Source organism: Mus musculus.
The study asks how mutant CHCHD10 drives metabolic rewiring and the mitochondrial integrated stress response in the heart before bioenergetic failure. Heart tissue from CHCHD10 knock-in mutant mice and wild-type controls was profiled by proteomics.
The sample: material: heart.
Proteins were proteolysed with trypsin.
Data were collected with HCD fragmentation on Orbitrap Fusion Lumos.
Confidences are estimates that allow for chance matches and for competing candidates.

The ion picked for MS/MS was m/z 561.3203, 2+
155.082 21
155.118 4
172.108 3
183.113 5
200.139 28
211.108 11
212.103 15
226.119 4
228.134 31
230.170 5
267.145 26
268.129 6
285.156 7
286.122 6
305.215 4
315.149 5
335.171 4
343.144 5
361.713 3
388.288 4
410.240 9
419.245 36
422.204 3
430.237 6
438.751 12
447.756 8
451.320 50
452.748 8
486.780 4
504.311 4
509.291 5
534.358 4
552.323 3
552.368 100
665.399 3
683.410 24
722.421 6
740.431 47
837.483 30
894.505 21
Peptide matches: {"NLGPGMTK[TMTpro]": "secure, 99%"}
Mods: a TMTpro tag on K8
Formula: C42[13C]7H85N11[15N]2O14S
Error: +2.3 ppm
Bond coverage: 6 of 7
Protein match: Vinculin (Vcl, Q64727)
Location: 163-170
Organism: Mus musculus
Measured neutral mass: 1120.626 Da
Fragment assignments:
ion	m/z
internal-GP	155.082
a2	200.139
b2-NH3	211.108
internal-GPG	212.103
b2	228.134
b3-H2O	267.145
b3-NH3	268.129
b3	285.156
internal-PGM	286.122
cleaved tag	305.215
internal-GPGM	343.144
y4-H2O++	361.713
y5-H2O++	410.240
y5++	419.245
b5-NH3	422.204
y6-H2O++	438.751
y6++	447.756
y1	451.320
y2-H2O	534.358
y2	552.368
y3-H2O	665.399
y3	683.410
y4-H2O	722.421
y4	740.431
y5	837.483
y6	894.505